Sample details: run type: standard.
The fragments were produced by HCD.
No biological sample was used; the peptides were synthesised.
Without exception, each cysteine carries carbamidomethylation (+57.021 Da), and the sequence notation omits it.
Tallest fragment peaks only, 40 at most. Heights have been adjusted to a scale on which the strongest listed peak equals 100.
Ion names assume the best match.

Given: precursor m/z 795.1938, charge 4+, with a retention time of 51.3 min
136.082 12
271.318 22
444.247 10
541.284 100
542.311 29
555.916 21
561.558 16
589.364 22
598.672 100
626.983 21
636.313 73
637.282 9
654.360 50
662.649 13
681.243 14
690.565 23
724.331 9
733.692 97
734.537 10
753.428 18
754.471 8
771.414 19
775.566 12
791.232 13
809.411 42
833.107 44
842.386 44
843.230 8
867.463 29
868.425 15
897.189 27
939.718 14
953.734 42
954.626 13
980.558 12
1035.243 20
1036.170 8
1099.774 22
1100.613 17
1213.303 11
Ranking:
1. LVGRSRPGLYSHLLDQLYELNVLPPTAR | 60%
2. something unlisted | 40%